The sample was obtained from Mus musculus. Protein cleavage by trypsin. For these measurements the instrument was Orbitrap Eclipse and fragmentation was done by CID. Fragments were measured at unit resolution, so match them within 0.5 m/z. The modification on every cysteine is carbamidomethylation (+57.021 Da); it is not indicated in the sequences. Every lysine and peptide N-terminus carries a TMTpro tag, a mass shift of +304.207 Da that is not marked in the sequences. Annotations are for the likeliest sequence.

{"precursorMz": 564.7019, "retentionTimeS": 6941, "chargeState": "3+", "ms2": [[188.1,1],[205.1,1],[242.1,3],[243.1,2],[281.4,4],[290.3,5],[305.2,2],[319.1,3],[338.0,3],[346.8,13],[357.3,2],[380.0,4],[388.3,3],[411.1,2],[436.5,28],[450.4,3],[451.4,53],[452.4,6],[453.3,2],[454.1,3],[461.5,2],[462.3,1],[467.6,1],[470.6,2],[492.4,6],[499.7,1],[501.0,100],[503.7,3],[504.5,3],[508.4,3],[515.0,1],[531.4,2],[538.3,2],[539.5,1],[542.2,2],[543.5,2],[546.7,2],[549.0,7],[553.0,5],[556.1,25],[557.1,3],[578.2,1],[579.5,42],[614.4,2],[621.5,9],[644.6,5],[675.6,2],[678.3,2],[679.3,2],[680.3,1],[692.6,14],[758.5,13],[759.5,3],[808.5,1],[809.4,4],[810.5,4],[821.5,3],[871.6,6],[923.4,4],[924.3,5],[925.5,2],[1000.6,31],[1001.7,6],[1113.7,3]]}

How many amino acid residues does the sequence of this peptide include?
Peptide length = 9 residues.

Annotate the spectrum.
501.0 b6 2+; 451.4 y1; 579.5 y2; 1000.6 b6; 436.5 b5 2+; 692.6 y3; 346.8 y3 2+; 758.5 b4; 621.5 b8 2+; 871.6 b5; 452.4 y1 iso1; 1001.7 b6 iso1; 290.3 y2 2+; 644.6 b3; 380.0 b4 2+; 1113.7 b7; 759.5 b4 iso1; 821.5 y4

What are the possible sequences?
LLLNLELQK
Estimated confidence: near certain